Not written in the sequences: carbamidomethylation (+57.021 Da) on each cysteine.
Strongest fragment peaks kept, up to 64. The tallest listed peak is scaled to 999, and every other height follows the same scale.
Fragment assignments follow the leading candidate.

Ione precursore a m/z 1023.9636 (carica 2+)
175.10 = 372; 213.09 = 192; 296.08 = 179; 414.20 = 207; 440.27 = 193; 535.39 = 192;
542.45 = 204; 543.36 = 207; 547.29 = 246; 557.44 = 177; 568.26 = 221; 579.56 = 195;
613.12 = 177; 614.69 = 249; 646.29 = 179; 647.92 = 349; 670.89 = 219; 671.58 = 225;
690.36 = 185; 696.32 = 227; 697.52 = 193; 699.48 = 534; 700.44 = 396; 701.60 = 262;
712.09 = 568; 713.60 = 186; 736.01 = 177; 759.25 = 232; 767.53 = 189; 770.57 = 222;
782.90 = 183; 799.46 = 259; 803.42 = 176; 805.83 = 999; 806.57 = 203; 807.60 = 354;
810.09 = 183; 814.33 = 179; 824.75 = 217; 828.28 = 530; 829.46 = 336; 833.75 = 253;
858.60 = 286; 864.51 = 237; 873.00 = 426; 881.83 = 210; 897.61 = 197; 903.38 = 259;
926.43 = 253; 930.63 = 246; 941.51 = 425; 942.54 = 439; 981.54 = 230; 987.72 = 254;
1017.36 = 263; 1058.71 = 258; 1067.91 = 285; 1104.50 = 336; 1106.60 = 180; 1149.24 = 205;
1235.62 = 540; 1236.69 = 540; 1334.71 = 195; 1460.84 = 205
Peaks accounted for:
- 175.10: y1 +R
- 440.27: y3 +QH
- 699.48: y6 +GSD
- 828.28: y7 +E
- 941.51: y8 +L
- 1104.50: y9 +Y
- 1235.62: y10 +M
- 1334.71: y11 +V
- 1106.60: b11
- 696.32: b8-NH3
- 829.46: y7 iso1
Best candidate: AVDGGPDTVMYLEGSDQHR
Reliability: secure
Lower-ranked matches: none found
PTMs: none | Elemental formula: C85H131N25O32S | Precursor error: +0.7 ppm | Bond coverage: 8 of 18 | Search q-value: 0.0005 | Protein match: Isoleucine--tRNA ligase (ileS, A0AAX3WNY5)

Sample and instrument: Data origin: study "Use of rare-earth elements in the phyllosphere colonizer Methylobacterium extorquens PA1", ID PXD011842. The biological material was derived from Methylorubrum extorquens PA1. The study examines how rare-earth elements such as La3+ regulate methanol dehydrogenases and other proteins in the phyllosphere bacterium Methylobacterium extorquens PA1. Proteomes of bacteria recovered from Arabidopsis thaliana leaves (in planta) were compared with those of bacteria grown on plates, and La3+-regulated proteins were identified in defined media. Recorded for this sample: strain: PA1; material: bacterial cells. Enzymatic digestion was performed using trypsin. Run on Orbitrap Fusion, fragmented with HCD. Fragment masses are of low resolution, good to about 0.5 m/z.